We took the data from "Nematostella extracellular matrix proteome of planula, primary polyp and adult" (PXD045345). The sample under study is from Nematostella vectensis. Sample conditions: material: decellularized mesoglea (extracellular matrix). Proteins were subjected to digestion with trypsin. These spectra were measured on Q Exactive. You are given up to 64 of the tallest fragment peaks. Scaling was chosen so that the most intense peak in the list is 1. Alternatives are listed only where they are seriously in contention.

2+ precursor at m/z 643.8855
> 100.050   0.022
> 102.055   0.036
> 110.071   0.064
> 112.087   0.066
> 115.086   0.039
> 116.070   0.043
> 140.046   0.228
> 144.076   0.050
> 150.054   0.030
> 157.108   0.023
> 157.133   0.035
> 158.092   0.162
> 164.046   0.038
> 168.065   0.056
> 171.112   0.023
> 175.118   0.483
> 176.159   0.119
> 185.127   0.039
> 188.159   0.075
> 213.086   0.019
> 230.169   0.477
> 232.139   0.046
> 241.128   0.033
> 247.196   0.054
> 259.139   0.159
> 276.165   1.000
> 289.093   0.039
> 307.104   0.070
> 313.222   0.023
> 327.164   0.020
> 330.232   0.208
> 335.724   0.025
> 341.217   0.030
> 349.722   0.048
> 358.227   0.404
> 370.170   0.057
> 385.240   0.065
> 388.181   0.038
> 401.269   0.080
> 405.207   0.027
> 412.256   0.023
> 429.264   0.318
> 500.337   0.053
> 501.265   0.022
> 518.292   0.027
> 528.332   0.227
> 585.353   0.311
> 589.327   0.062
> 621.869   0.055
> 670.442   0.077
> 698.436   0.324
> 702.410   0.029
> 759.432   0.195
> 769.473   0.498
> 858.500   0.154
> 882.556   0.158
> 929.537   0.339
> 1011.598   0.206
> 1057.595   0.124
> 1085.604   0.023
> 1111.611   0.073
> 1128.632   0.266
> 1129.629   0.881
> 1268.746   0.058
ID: [TMT6plex]-QAVGIAIETR - 99%
Modifications: a TMT 6/10/11-plex tag on the N-terminus
Share of listed intensity explained: 69%
Cleavages seen: 9 of 9
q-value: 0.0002
Residues the ladder does not order: none
Peak labels: y2 at 276.165, b6 at 769.473, y1 at 175.118, tag ion at 230.169, b1 at 358.227, y9 at 929.537, b5 at 698.436, b2 at 429.264, b4 at 585.353, b3 at 528.332, a1 at 330.232, b8 at 1011.598, y7 at 759.432, y1-NH3 at 158.092, y2-NH3 at 259.139, b7 at 882.556, y8 at 858.500, a2 at 401.269, a5 at 670.442, imm R-NH3 at 112.087, y5 at 589.327, a3 at 500.337, int. IA at 185.127, y3-NH3 at 388.181, imm E at 102.055, int. IA-CO at 157.133, int. AVGI at 341.217, y6 at 702.410, y4 at 518.292, y3 at 405.207, int. AV at 171.112, y1-H2O at 157.108, y4-NH3 at 501.265